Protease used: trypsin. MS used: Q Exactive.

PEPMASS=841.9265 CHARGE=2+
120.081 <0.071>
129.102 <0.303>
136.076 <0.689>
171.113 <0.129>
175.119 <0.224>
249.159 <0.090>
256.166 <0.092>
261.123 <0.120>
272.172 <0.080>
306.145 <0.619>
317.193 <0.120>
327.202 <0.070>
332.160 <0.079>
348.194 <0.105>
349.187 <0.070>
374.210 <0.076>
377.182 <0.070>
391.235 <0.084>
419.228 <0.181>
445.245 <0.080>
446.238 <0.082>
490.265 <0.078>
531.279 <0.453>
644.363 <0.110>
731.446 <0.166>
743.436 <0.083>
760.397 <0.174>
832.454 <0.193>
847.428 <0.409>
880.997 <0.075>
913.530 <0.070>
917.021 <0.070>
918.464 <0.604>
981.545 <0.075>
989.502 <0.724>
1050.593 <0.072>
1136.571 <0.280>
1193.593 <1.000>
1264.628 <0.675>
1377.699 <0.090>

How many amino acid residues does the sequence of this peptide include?
Length: 17 residues.

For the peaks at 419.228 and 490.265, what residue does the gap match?
The gap comes to 71.037. The residue that fits is alanine (A), residue mass 71.037.

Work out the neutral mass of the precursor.
Subtract 1.00728 from the m/z and multiply the result by 2: 1681.838 Da.

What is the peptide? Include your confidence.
{"AAYLAGFAASSNLEAAR": "99%"}

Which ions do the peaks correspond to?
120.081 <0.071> Imm-F
129.102 <0.303> unassigned
136.076 <0.689> Imm-Y
171.113 <0.129> unassigned
175.119 <0.224> y1
249.159 <0.090> unassigned
256.166 <0.092> unassigned
261.123 <0.120> unassigned
272.172 <0.080> unassigned
306.145 <0.619> b3
317.193 <0.120> y3
327.202 <0.070> unassigned
332.160 <0.079> unassigned
348.194 <0.105> internal-AYL
349.187 <0.070> unassigned
374.210 <0.076> unassigned
377.182 <0.070> internal-FAAS
391.235 <0.084> a4
419.228 <0.181> b4
445.245 <0.080> unassigned
446.238 <0.082> y4
490.265 <0.078> b5
531.279 <0.453> unassigned
644.363 <0.110> unassigned
731.446 <0.166> unassigned
743.436 <0.083> unassigned
760.397 <0.174> y7
832.454 <0.193> unassigned
847.428 <0.409> y8
880.997 <0.075> unassigned
913.530 <0.070> unassigned
917.021 <0.070> unassigned
918.464 <0.604> y9
981.545 <0.075> unassigned
989.502 <0.724> y10
1050.593 <0.072> unassigned
1136.571 <0.280> y11
1193.593 <1.000> y12
1264.628 <0.675> y13
1377.699 <0.090> unassigned